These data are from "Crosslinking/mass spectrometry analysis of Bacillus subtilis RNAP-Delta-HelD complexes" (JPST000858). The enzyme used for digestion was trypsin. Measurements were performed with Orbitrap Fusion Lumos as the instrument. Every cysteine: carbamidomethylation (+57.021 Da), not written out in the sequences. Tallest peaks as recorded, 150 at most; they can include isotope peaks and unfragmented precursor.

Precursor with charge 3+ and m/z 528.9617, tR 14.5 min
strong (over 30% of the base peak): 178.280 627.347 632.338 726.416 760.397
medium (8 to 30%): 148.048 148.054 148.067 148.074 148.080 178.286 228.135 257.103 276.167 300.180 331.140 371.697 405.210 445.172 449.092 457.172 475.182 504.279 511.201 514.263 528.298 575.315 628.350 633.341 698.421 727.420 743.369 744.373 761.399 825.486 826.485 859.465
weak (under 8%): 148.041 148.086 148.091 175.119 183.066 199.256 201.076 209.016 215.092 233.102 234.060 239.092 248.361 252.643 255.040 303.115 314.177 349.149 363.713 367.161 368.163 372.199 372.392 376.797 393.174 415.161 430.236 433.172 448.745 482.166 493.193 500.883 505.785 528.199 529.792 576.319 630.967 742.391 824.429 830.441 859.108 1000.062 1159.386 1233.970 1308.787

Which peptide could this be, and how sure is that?
#1 KQQEIVVQGAVETR, near certain, 99%

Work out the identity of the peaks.
y1 (175.119); internal VQ (228.135); y4 2+ (252.643); y2 (276.167); b5 2+ (314.177); b6 2+ (363.713); y7-H2O 2+ (371.697); y7-H2O 2+ iso1 (372.199); y3 (405.210); y8 2+ (430.236); y4 (504.279); b9 2+ (505.785); b4 (514.263); y5 (575.315); y5 iso1 (576.319); b5 (627.347); b5 iso1 (628.350); y6 (632.338); y6 iso1 (633.341); a6 (698.421); b6 (726.416); b6 iso1 (727.420); y7-H2O (742.391); y7-NH3 (743.369); y7-NH3 iso1 (744.373); y7 (760.397); y7 iso1 (761.399); b7 (825.486); b7 iso1 (826.485); y8 (859.465)

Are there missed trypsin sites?
It contains 1, located after K1.

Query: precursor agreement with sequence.
Calculation gives m/z 528.9616, hence an error of +0.1 ppm.